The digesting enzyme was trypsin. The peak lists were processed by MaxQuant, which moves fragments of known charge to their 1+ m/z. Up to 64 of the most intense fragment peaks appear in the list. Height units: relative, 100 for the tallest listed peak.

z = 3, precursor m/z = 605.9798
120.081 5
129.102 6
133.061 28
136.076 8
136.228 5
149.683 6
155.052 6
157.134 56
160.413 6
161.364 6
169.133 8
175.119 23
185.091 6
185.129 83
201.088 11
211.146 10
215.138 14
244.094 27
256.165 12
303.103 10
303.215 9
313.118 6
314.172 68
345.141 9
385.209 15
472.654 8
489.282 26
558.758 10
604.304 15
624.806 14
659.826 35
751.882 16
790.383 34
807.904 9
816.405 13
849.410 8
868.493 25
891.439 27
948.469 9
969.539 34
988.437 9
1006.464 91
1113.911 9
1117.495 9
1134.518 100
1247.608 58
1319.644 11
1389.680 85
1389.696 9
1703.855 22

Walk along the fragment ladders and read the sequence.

From precursor m/z 605.9798 and charge 3+, the neutral mass comes to 1814.918 Da.

Here is the y series, read from the C-terminus and starting from water plus a proton (19.018):
y1 175.119: +156.101 = R
y2 303.215: +128.096 = K
y(n) 489.282: +186.067 = a gap that could be W, or A + D, or E + G
y(n) 604.304: +115.022 = D
y(n) 790.383: +186.079 = W
y(n) 891.439: +101.056 = T
y(n) 1006.464: +115.025 = D
y(n) 1134.518: +128.054 = Q
y(n) 1247.608: +113.090 = L/I
y(n) 1389.680: +142.072 = a gap consistent with A + A
MH+ minus the last y ion: 426.24 = a stretch of undetermined residues

b series, N-terminal residue first, counted from a proton (1.007):
b2 185.129: +184.122 = a gap that could be A + L/I
b3 314.172: +129.043 = E

Joining the ladders at b 314.172 and y 1389.680: 113.08 = L/I

The steps fix [gap 184.122]EL[gap 142.072]LQDTWD[gap 186.067]KR, where a mass stands for residues that they leave open. Mass does not tell L from I, so L stands for either.

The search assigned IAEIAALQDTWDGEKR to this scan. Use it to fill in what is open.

184.122: IA, 184.121 by calculation
142.072: AA, 142.074 by calculation
186.067: GE, 186.064 by calculation
Total: 1814.916 Da calculated, 1814.918 Da from the precursor.

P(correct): 99%
Ion assignments:
  175.119 y1+
  303.215 y2+
  489.282 y4+
  604.304 y5+
  790.383 y6+
  891.439 y7+
  1006.464 y8+
  1134.518 y9+
  1247.608 y10+
  659.826 y11++
  1389.680 y12+
  751.882 y13++
  816.405 y14++
  185.129 b2+
  314.172 b3+
  988.437 y8-H2O+
  1117.495 y9-NH3+
  558.758 y9-H2O++
  807.904 y14-NH3++
  157.134 a2+
  201.088 internal-AE
  244.094 internal-QD
  256.165 internal-IAA
  345.141 internal-QDT
  385.209 internal-AEIA